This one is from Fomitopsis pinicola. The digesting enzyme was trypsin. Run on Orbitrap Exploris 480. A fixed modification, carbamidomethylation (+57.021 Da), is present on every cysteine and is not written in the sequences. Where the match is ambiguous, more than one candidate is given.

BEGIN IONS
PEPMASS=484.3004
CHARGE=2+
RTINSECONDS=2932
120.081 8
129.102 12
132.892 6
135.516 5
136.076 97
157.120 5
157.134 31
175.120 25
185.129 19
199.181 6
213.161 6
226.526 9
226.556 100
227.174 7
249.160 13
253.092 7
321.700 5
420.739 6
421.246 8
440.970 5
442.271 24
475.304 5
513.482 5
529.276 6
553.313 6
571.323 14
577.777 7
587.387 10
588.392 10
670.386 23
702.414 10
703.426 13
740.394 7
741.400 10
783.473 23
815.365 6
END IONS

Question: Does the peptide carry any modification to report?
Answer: No, there is none to report.

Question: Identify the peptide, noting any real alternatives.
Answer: AILVEPGLR
Conf.: confident, 99%
Could also be: none

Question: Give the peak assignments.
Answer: 157.134 a(2) | 175.120 y(1) | 442.271 y(4) | 670.386 y(6) | 783.473 y(7) | 185.129 b(2) | 571.323 y(5) | 553.313 y(5)-H2O | 475.304 precursor-H2O(2+)

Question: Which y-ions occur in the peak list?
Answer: y1, y4, y5, y6 and y7.

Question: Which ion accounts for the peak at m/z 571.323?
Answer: The peak at m/z 571.323 comes from y(5), that is, the last 5 residues (EPGLR), charge 1+.

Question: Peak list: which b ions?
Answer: b2.

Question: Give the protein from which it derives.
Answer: glutathione transferase (FOMPIDRAFT_1031707, S8DY45, Fomitopsis schrenkii), residues 147 to 155.